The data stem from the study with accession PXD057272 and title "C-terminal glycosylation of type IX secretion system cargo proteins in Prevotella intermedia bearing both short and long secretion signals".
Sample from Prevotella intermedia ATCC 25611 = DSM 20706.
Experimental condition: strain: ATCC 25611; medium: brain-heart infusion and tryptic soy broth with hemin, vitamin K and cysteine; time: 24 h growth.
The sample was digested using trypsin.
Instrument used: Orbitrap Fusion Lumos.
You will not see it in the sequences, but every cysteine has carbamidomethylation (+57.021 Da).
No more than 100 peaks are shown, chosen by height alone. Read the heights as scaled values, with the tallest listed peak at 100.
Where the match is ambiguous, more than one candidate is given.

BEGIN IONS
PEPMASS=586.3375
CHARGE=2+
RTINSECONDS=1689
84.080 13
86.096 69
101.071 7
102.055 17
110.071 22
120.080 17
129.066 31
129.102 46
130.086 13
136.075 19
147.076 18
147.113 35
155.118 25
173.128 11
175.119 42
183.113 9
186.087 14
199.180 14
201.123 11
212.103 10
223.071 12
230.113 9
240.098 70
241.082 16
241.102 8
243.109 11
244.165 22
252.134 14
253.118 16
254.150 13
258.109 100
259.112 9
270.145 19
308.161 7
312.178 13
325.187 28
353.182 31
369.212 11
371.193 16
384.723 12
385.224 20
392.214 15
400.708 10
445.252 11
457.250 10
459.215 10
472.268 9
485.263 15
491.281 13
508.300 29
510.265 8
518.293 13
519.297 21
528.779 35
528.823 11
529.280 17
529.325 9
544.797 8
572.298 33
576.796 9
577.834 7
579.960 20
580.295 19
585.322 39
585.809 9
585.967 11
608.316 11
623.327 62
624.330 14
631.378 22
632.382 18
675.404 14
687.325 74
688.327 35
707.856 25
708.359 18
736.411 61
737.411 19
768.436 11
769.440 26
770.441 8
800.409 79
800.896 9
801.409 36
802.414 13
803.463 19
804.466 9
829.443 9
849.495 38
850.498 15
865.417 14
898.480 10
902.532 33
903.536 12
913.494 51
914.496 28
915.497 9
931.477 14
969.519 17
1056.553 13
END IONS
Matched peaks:
  147.113 y1 +K
  392.214 y4 +SGT
  491.281 y5 +V
  675.404 y7 +AI
  803.463 y8 +Q
  902.532 y9 +V
  270.145 b2 +[Delta:H(2)C(2)]-DK
  369.212 b3 +V
  129.102 y1-H2O
  130.086 y1-NH3
  252.134 b2-H2O
  253.118 b2-NH3
  84.080 immonium K-NH3
  86.096 immonium L/I
  101.071 immonium Q
  804.466 y8 M+1
  903.536 y9 M+1
Best candidate: [Delta:H(2)C(2)]-DKVQAIVSGTK
Probability correct: 45%